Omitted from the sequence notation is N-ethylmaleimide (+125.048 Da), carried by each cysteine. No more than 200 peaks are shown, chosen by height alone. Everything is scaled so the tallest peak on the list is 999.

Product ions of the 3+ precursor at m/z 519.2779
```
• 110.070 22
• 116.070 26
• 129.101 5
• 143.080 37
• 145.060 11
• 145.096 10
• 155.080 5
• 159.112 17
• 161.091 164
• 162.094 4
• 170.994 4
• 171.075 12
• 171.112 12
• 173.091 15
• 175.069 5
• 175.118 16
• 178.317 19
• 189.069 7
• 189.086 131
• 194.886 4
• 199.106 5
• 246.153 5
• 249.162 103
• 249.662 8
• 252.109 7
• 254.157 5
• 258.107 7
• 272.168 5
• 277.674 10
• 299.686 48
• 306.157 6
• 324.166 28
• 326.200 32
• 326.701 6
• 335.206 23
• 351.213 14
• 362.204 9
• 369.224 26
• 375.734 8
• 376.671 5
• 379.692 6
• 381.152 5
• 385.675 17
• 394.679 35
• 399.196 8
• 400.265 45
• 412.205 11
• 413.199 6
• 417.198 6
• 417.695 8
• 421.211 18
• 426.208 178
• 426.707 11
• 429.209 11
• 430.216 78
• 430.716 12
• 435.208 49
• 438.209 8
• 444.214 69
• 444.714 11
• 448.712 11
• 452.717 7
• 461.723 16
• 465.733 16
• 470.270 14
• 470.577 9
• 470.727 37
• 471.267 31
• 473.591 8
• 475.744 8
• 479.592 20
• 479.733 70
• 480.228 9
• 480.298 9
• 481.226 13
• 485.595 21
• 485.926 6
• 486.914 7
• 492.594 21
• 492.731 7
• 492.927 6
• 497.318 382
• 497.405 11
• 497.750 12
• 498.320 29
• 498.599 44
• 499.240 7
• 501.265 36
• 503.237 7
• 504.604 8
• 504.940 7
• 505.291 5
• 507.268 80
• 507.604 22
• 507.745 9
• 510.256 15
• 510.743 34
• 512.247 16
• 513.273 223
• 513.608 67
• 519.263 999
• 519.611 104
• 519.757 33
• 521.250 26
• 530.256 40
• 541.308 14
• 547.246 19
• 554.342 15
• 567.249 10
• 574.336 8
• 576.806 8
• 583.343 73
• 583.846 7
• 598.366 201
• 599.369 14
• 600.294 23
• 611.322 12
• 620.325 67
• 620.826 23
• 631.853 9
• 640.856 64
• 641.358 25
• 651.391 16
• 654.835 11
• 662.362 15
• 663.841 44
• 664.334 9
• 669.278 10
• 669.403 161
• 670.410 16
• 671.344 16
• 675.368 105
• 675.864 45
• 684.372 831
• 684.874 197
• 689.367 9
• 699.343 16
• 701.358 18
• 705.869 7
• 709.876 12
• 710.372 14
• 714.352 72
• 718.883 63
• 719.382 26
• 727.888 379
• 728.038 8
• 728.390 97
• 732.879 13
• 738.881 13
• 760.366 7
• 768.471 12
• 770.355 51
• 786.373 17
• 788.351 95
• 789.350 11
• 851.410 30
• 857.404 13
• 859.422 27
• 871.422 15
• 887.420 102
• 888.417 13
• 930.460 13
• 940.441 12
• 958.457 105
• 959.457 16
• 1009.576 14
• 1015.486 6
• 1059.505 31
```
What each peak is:
129.101 y1-18
145.060 internal-GS
145.096 internal-AT-28
155.080 internal-PG
161.091 a2
162.094 a2 iso1
171.075 b2-18
171.112 internal-VA
173.091 internal-AT
175.069 internal-SS
189.086 b2
199.106 internal-TP
249.162 y4^2
249.662 y4^2 iso1
258.107 b3-18
299.686 y5^2
326.200 y6-18^2
326.701 y6-18^2 iso1
335.206 y6^2
351.213 internal-PPR
375.734 y7-18^2
385.675 b8-18^2
394.679 b8^2
400.265 y3
426.208 internal-DRPG
435.208 b9-18^2
444.214 b9^2
444.714 b9^2 iso1
470.727 b10-18^2
479.733 b10^2
485.595 y14^3
485.926 y14^3 iso1
497.318 y4
498.320 y4 iso1
505.291 y10^2
513.273 parent-18^3
513.608 parent-18^3 iso1
521.250 b11-18^2
530.256 b11^2
547.246 b5
574.336 y11-18^2
583.343 y11^2
583.846 y11^2 iso1
598.366 y5
599.369 y5 iso1
631.853 y12-18^2
640.856 y12^2
641.358 y12^2 iso1
651.391 y6-18
669.403 y6
670.410 y6 iso1
675.368 y13-18^2
675.864 y13-18^2 iso1
684.372 y13^2
684.874 y13^2 iso1
718.883 y14-18^2
719.382 y14-18^2 iso1
727.888 y14^2
728.390 y14^2 iso1
768.471 y7
788.351 b8
789.350 b8 iso1
859.422 a9
887.420 b9
888.417 b9 iso1
930.460 a10
940.441 b10-18
958.457 b10
959.457 b10 iso1
1009.576 y10
1059.505 b11
Proposed peptide: TSSDRPGSVATPPRK
Estimated confidence: 99%
Other possibilities: none close
Modifications: none; Monoisotopic mass: 1554.8114 Da; Mass error: +0.3 ppm; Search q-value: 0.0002; Neutral mass: 1554.812 Da; Stretches of unproven order: P6-S8, P13-K15

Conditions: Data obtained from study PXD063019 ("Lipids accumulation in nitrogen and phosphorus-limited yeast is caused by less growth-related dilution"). Species listed for the study: Yarrowia lipolytica and Rhodotorula toruloides. Recorded for this sample: strain: IFO0880; material: cells; method: label-free data-dependent acquisition, Orbitrap Fusion Lumos. The proteins were cleaved with trypsin. Fragmentation mode: HCD.